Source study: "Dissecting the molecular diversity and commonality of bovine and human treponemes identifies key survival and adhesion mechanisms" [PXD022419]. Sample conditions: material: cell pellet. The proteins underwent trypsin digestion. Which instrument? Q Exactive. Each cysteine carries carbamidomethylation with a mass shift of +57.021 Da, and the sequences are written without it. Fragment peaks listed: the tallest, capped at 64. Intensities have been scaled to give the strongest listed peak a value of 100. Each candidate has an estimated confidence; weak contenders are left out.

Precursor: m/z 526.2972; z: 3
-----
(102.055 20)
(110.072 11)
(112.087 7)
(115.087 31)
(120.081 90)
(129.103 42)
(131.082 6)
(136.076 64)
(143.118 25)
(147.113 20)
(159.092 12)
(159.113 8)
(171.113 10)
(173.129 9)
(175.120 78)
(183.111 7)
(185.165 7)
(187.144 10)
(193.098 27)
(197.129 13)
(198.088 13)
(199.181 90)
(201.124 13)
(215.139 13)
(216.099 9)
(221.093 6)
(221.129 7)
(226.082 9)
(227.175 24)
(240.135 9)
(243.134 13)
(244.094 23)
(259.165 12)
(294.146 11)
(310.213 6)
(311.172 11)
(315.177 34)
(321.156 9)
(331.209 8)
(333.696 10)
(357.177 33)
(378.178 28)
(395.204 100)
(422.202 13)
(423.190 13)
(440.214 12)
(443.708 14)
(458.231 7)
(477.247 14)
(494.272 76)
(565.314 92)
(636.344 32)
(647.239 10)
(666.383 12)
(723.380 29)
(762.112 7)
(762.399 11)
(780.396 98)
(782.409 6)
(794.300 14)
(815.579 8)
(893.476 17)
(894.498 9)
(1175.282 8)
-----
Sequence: LIENLTLGSAAVGYR
Posterior probability: 99%
PTMs: none; Precursor error: +4.9 ppm; Intensity explained: 68%; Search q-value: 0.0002; Protein: 4-hydroxybutyryl-CoA dehydratase/vinylacetyl-CoA-Delta-isomerase (HMPREF9195_01869, A0AA87NQI7); Precursor neutral mass: 1575.870 Da; Residues the ladder does not order: E3-T6, G13-Y14
Peak assignments: 102.055 imm. E | 112.087 imm. R-NH3 | 136.076 imm. Y | 143.118 int(LG-CO) | 171.113 int(LG) | 175.120 y1 | 187.144 int(LT-CO) | 193.098 int(GY-CO) | 197.129 int(LT-H2O) | 198.088 int(GSA-H2O) | 199.181 a2 | 215.139 int(LT) | 216.099 int(GSA) | 221.093 int(GY) | 226.082 int(EN-H2O) | 227.175 b2 | 243.134 int(IE) | 244.094 int(EN) | 321.156 y2-NH3 | 357.177 int(IEN) | 378.178 y3-NH3 | 395.204 y3 | 477.247 y4-NH3 | 494.272 y4 | 565.314 y5 | 636.344 y6 | 666.383 b6-H2O | 723.380 y7 | 762.399 y8-H2O | 780.396 y8 | 893.476 y9